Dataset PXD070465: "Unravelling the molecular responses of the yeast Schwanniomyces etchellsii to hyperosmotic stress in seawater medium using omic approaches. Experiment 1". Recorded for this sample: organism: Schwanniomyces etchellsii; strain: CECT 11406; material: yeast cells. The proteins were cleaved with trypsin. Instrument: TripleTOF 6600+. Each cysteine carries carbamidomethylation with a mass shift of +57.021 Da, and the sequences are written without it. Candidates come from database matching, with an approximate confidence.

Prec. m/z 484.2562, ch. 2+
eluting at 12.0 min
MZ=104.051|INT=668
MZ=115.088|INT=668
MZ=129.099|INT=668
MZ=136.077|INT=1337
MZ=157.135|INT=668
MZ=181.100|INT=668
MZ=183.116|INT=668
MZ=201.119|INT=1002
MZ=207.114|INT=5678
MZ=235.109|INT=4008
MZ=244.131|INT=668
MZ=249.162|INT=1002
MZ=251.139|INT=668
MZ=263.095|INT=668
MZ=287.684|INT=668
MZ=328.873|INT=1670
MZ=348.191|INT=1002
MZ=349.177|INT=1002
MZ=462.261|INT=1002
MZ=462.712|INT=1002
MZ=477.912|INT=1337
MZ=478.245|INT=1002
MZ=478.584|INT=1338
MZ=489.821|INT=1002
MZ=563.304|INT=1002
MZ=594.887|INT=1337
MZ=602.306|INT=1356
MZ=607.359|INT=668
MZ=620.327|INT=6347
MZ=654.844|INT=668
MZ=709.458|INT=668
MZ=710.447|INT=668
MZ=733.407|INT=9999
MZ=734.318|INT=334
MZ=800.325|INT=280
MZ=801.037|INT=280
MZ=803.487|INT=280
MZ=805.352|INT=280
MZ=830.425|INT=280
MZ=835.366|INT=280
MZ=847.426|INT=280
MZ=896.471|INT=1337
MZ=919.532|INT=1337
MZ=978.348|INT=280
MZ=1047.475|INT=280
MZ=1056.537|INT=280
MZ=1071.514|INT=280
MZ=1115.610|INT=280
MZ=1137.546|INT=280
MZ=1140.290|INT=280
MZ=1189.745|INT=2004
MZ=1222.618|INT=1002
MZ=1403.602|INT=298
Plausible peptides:
* AYIGTIDSK (confidence 99%)
Modified residues: none
Monoisotopic mass: 966.5022 Da
Precursor mass error: -4.5 ppm
Measured neutral mass: 966.498 Da
Peak annotations:
349.177	y3
462.261	y4
563.304	y5
620.327	y6
733.407	y7
896.471	y8
235.109	b2
348.191	b3
602.306	y6-H2O
207.114	a2
136.077	imm. Y